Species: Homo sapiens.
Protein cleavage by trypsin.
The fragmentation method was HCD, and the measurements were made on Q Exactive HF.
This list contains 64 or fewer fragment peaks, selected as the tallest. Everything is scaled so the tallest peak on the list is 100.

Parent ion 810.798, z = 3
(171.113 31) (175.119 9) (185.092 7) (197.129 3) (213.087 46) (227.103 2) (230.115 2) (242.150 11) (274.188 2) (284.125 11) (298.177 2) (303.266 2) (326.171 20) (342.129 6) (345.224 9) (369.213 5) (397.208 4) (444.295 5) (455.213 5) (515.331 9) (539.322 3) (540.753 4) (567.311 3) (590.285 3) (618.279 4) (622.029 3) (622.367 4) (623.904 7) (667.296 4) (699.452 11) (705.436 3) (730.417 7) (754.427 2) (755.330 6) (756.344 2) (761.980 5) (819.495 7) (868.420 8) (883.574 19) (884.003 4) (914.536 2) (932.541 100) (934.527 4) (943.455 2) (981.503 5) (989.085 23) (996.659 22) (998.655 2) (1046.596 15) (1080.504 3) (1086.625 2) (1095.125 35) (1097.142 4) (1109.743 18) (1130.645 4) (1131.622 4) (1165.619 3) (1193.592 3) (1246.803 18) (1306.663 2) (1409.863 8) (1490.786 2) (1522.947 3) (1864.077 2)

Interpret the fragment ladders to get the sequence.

At charge 3+, a precursor m/z of 810.798 gives a neutral mass of 2429.372 Da.

y series read C-terminus first; origin at water plus a proton (19.018):
y1 175.119: +156.101 = R
y2 274.188: +99.069 = V
y3 345.224: +71.036 = A
y4 444.295: +99.071 = V
y5 515.331: +71.036 = A
y 699.452: +184.121 = perhaps A + L/I (order unknown)
y 883.574: +184.122 = perhaps A + L/I (order unknown)
y 996.659: +113.085 = L/I
y 1109.743: +113.084 = L/I
y 1246.803: +137.060 = H
y 1409.863: +163.060 = Y
y 1522.947: +113.084 = L/I
y 1864.077: +341.130 = an unassigned stretch
From the final y ion to the whole peptide (MH+): 566.30 = an unassigned stretch

b ions, from the N-terminus, starting at a proton (1.007):
b2 171.113: +170.106 = perhaps A + V, or G + L/I (order unknown)
b3 242.150: +71.037 = A
b 567.311: +325.161 = an unassigned stretch

These steps get as far as <170.106>A<325.161><341.130>LYHLL<184.122><184.121>AVAVR, leaving the gaps open. L is written for L/I.

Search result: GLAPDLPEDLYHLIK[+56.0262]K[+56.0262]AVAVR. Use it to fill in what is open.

170.106 Da is GL, whose residues add up to 170.106.
325.161 Da is PDL, whose residues add up to 325.164.
341.130 Da is PED, whose residues add up to 341.122.
184.122 Da is K[+56.0262], whose residues add up to 184.121.
184.121 Da is K[+56.0262], whose residues add up to 184.121.
Total: 2429.368 Da calculated, 2429.372 Da from the precursor.

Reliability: 90%
What each peak is:
- b2, 171.113
- y1, 175.119
- internal-PD-CO, 185.092
- internal-PD, 213.087
- internal-PE, 227.103
- b3, 242.150
- y2, 274.188
- internal-APD, 284.125
- internal-PDL, 326.171
- internal-PED, 342.129
- y3, 345.224
- internal-LAPD, 397.208
- y4, 444.295
- internal-DLPE, 455.213
- y5, 515.331
- a6, 539.322
- b6, 567.311
- internal-PEDLY, 618.279
- y10^2+, 623.904
- internal-PDLPED, 667.296
- y6, 699.452
- y11^2+, 705.436
- y18^3+, 730.417
- y12^2+, 761.980
- y13^2+, 819.495
- y7, 883.574
- y15^2+, 932.541
- y16^2+, 989.085
- y8, 996.659
- y17^2+, 1046.596
- y18^2+, 1095.125
- y9, 1109.743
- y19^2+, 1130.645
- y10, 1246.803
- y11, 1409.863
- y12, 1522.947
- y15, 1864.077